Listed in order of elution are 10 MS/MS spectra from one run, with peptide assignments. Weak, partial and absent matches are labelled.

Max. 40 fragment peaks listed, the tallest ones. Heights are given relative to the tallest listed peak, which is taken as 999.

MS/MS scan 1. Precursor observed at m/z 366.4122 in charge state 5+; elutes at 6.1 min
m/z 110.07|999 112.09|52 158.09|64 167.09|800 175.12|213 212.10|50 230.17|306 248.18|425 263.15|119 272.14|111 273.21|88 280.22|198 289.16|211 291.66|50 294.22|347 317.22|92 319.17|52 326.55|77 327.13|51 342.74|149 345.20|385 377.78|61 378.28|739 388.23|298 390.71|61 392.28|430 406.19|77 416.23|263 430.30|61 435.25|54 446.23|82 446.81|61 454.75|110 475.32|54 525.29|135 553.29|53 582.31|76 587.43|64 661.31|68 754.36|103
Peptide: [+229.1629]-K[+229.1629]PVH[+57.0215]PNDHVNR, 0.55 or [+229.1629]-K[+229.1629]PVHPNDH[+57.0215]VNR, 0.15
The site of the modification is ambiguous.
Peak annotations (best match): 110.07 is Imm-H | 112.09 is Imm-R-NH3 | 158.09 is y1-NH3 | 175.12 is y1 | 212.10 is int. PN | 230.17 is whole tag | 272.14 is y2-NH3 | 289.16 is y2 | 294.22 is b1++ | 326.55 is b4+++ | 327.13 is int. PND | 342.74 is b2++ | 388.23 is y3 | 392.28 is b3++ | 435.25 is b7+++ | 525.29 is y4 | 587.43 is b1 | 754.36 is y6

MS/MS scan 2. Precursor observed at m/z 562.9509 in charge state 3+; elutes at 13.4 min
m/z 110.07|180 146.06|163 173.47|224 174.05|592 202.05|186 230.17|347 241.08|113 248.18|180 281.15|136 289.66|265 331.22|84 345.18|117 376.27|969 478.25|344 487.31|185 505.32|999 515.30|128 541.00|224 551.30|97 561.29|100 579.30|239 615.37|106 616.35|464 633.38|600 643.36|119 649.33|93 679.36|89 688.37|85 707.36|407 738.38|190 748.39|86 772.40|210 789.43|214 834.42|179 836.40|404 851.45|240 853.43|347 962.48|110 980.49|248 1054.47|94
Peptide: [+229.1629]-TM[+15.9949]TQEW[+31.9898]QEK[+229.1629], 0.90
Peak annotations: 230.17 is whole tag | 331.22 is b1 | 376.27 is y1 | 478.25 is b2 | 487.31 is y2-H2O | 505.32 is y2 | 515.30 is b3-CH4SO | 551.30 is a3 | 561.29 is b3-H2O | 579.30 is b3 | 615.37 is y3-H2O | 616.35 is y3-NH3 | 633.38 is y3 | 643.36 is b4-CH4SO | 679.36 is a4 | 707.36 is b4 | 772.40 is b5-CH4SO | 834.42 is y4-NH3 | 836.40 is b5 | 851.45 is y4 | 962.48 is y5-H2O | 980.49 is y5 | 1054.47 is b6

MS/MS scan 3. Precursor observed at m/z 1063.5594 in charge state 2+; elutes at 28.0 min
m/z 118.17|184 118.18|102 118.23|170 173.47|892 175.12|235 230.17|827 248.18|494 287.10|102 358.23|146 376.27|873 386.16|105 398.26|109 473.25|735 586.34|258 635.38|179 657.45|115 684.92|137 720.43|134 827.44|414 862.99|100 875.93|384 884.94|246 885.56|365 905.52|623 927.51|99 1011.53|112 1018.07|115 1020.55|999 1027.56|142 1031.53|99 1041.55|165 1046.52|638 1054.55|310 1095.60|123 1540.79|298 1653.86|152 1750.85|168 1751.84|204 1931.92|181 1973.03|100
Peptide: [+229.1629]-QDLPNAMTVAEITDK[+229.1629], carrying a sodium ion in place of a proton (+21.982 Da) at an undetermined site, 0.40
Peak annotations: 230.17 is whole tag | 358.23 is b1 | 376.27 is y1 | 473.25 is b2 | 586.34 is b3 | 827.44 is y13++ | 1054.55 is p-H2O++ | 1540.79 is y12 | 1653.86 is y13 | 1750.85 is b14 | 1751.84 is b14 13C

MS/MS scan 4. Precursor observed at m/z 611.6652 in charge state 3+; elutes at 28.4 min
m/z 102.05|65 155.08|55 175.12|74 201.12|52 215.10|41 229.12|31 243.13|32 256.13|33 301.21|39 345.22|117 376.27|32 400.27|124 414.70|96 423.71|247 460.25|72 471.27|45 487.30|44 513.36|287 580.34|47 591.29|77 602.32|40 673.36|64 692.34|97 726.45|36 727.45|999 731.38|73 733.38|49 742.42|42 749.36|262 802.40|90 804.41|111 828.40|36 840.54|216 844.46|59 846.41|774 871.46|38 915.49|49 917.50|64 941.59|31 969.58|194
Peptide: [+229.1629]-EIC[+57.0215]TALLEADVNVR at M+1, 0.90
Peak annotations: 102.05 is Imm-E | 175.12 is y1 | 487.30 is y4 | 602.32 is y5 | 673.36 is y6 | 733.38 is b4 | 802.40 is y7 | 804.41 is b5 | 915.49 is y8 | 917.50 is b6

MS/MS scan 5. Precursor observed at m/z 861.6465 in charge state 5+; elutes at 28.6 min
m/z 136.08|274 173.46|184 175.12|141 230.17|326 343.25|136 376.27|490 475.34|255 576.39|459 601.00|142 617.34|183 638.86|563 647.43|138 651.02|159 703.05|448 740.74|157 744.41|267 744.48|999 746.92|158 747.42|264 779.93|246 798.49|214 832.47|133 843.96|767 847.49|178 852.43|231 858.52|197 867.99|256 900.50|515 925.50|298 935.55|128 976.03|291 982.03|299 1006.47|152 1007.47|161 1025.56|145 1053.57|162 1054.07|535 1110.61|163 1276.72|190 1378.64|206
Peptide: [+229.1629]-AEAIALHVGGQPGGAQLYMTC[+57.0215]YQLTVEGGGNANPATVK[+229.1629] at M+2, 0.85
Peak annotations: 136.08 is Imm-Y | 230.17 is whole tag | 376.27 is y1 | 475.34 is y2 | 576.39 is y3 | 638.86 is b11++ | 647.43 is y4 | 744.41 is b14++ | 744.48 is y5 | 779.93 is b15++ | 798.49 is b6 | 843.96 is b16++ | 858.52 is y6 | 900.50 is b17++ | 935.55 is b7 | 982.03 is b18++ | 1276.72 is b11

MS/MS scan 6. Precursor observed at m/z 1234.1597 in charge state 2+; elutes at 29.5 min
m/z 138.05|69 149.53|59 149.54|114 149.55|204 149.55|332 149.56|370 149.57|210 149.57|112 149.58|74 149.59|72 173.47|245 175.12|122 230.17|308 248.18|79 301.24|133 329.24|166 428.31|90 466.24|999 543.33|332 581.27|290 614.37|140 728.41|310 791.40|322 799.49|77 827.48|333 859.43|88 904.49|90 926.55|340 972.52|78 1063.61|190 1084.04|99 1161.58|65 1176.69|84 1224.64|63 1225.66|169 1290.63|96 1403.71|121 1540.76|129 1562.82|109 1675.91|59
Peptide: [+229.1629]-VVDANVVHLEQEIPLN[+0.9840]GSFR at M+1, 0.90
Peak annotations: 175.12 is y1 | 230.17 is whole tag | 301.24 is a1 | 329.24 is b1 | 428.31 is b2 | 466.24 is y4 | 543.33 is b3 | 581.27 is y5 | 614.37 is b4 | 728.41 is b5 | 791.40 is y7 | 799.49 is a6 | 827.48 is b6 | 904.49 is y8 | 926.55 is b7 | 1063.61 is b8 | 1161.58 is y10 | 1176.69 is b9 | 1224.64 is p-H2O++ | 1290.63 is y11 | 1403.71 is y12 | 1540.76 is y13 | 1562.82 is b12 | 1675.91 is b13

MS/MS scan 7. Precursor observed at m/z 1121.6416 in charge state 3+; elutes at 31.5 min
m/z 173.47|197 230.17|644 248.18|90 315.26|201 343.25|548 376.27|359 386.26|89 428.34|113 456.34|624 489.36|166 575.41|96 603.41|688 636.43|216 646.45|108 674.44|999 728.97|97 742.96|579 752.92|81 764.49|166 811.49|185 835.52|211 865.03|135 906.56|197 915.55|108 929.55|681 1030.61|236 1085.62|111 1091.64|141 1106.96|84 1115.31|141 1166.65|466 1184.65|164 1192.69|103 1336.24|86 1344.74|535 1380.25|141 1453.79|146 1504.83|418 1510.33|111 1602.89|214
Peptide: [+229.1629]-LIFAPTGTPK[+229.1629]PFEPSGATGQAAQFLK[+229.1629] at M+1, 0.99
Peak annotations: 230.17 is whole tag | 315.26 is a1 | 343.25 is b1 | 376.27 is y1 | 428.34 is a2 | 456.34 is b2 | 489.36 is y2 | 575.41 is a3 | 603.41 is b3 | 636.43 is y3 | 646.45 is a4 | 674.44 is b4 | 742.96 is b10++ | 752.92 is y13++ | 764.49 is y4 | 811.49 is int. PTGTPK[+229.1629] | 835.52 is y5 | 865.03 is b12++ | 906.56 is y6 | 929.55 is b13++ | 1030.61 is b8 | 1085.62 is b17++ | 1091.64 is y8 | 1115.31 is p-H2O+++ | 1166.65 is y18++ | 1192.69 is y9 | 1344.74 is y22++ | 1380.25 is y23++ | 1453.79 is y24++ | 1504.83 is y13 | 1510.33 is y25++

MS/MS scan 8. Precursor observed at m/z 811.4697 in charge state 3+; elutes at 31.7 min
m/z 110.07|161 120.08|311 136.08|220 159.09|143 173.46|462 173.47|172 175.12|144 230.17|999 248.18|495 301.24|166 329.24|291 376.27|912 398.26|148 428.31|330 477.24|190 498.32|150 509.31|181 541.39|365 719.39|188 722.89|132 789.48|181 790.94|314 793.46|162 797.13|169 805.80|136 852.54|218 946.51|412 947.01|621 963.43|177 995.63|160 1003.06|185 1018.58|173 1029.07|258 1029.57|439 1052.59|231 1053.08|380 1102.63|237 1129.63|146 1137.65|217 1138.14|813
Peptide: [+229.1629]-VVLPVDYITADK[+229.1629]FDK[+229.1629] plus a sodium ion in place of a proton (+21.982 Da), site not determined, 0.40
Peak annotations: 120.08 is Imm-F | 136.08 is Imm-Y | 230.17 is whole tag | 301.24 is a1 | 329.24 is b1 | 376.27 is y1 | 428.31 is b2 | 498.32 is y4++ | 541.39 is b3 | 790.94 is y9++ | 805.80 is p-NH3+++ | 852.54 is b6 | 946.51 is y12++ | 947.01 is y12++ 13C | 995.63 is y4 | 1003.06 is y13++ | 1029.07 is b14++ | 1029.57 is b14++ 13C | 1052.59 is y14++ | 1053.08 is y14++ 13C

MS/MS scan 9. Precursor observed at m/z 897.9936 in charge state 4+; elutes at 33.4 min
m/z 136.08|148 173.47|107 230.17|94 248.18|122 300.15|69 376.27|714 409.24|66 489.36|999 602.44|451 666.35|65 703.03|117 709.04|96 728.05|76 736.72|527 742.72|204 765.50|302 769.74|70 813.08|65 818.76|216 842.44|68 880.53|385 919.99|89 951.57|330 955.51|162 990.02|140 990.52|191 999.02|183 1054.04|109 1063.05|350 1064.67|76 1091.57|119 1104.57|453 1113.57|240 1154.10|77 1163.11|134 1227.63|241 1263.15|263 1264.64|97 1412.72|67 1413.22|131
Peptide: [+229.1629]-Q[-17.0265]AILIGHHGENTIAGNASQTVEALADYLIK[+229.1629], 0.20 or [+229.1629]-QAILIGHHGEN[-17.0265]TIAGNASQTVEALADYLIK[+229.1629], 0.05 or [+229.1629]-QAILIGHHGENTIAGN[-17.0265]ASQTVEALADYLIK[+229.1629], 0.05
The site of the modification is ambiguous.
Peak annotations (best match): 136.08 is Imm-Y | 230.17 is whole tag | 300.15 is int. VEA | 376.27 is y1 | 489.36 is y2 | 602.44 is y3 | 666.35 is b18+++ | 709.04 is b19+++ | 742.72 is b20+++ | 765.50 is y4 | 818.76 is b22+++ | 842.44 is b23+++ | 880.53 is y5 | 919.99 is b16++ | 951.57 is y6 | 955.51 is b17++ | 990.02 is b18-H2O++ | 990.52 is b18-NH3++ | 999.02 is b18++ | 1054.04 is b19-H2O++ | 1063.05 is b19++ | 1104.57 is b20-H2O++ | 1113.57 is b20++ | 1154.10 is b21-H2O++ | 1163.11 is b21++ | 1227.63 is b22++ | 1263.15 is b23++ | 1412.72 is b26++ | 1413.22 is b26++ 13C

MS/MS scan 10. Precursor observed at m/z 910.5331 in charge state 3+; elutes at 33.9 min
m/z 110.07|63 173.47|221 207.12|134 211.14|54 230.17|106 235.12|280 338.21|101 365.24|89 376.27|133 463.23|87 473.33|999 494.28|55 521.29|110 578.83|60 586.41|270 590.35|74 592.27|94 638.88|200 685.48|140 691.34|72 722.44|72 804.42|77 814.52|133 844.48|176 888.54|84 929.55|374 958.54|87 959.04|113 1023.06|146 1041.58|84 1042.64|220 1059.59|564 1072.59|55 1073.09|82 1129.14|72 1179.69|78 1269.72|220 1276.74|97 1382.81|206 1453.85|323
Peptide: [+229.1629]-Q[-17.0265]LILDTYPLLAPHIDEVLPK[+229.1629], 0.65
Peak annotations: 110.07 is Imm-H | 207.12 is int. PH-CO | 211.14 is int. PL | 230.17 is whole tag | 235.12 is int. PH | 376.27 is y1 | 463.23 is int. PHID | 473.33 is y2 | 586.41 is y3 | 590.35 is y8++ | 592.27 is int. PHIDE | 638.88 is y9++ | 685.48 is y4 | 691.34 is int. PHIDEV | 814.52 is y5 | 844.48 is b13++ | 929.55 is y6 | 958.54 is b15++ | 959.04 is b15++ 13C | 1023.06 is b16++ | 1041.58 is b7-H2O | 1042.64 is y7 | 1059.59 is b7 | 1072.59 is b17++ | 1073.09 is b17++ 13C | 1129.14 is b18++ | 1179.69 is y8 | 1269.72 is b9 | 1276.74 is y9 | 1382.81 is b10 | 1453.85 is b11

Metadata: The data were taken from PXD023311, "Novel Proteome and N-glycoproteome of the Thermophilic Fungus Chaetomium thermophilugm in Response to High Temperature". The sample originates from Thermochaetoides thermophila. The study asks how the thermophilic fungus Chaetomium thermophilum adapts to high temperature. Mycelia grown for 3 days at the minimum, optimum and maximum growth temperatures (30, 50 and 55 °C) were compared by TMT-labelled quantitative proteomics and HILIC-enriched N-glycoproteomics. Sample conditions: strain: CGMCC 3.17990; material: mycelium; medium: CCM medium; time: 3 days growth; temperature: 30, 50 and 55 °C mixed in one TMT set; fraction: 13. Digestion: trypsin. How were the spectra acquired? On Q Exactive Plus, using HCD.